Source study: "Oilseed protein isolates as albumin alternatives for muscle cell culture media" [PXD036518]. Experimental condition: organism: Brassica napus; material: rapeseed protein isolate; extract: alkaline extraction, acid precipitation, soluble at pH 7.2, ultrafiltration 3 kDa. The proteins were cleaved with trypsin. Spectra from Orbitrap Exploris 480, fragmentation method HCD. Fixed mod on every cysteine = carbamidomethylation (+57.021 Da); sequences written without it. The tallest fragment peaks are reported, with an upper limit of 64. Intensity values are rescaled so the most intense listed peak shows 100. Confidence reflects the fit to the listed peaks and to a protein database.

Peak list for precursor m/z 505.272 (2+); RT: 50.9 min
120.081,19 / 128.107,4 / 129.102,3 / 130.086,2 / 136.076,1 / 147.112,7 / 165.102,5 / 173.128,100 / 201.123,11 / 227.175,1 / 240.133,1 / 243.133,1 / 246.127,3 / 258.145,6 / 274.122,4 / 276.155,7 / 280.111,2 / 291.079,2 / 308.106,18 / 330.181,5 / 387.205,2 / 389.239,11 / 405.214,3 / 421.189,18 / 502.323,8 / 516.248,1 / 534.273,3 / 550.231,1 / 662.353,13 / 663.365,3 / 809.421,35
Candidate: SIFCIIEK (0.99)
Mods: only the fixed ones
Elemental formula: C46H76N10O13S
Matched intensity: 94%
Bond coverage: 6 of 7
Annotation: 147.112 is y1 | 276.155 is y2 | 389.239 is y3 | 502.323 is y4 | 662.353 is y5 | 809.421 is y6 | 405.214 is y6^2 | 201.123 is b2 | 129.102 is y1-H2O | 130.086 is y1-NH3 | 258.145 is y2-H2O | 330.181 is b3-H2O | 173.128 is a2 | 227.175 is internal-II | 243.133 is internal-IE | 246.127 is internal-CI-CO | 274.122 is internal-CI | 280.111 is internal-FC-CO | 308.106 is internal-FC | 387.205 is internal-CII | 421.189 is internal-IFC | 516.248 is internal-CIIE | 534.273 is internal-IFCI | 120.081 is immonium F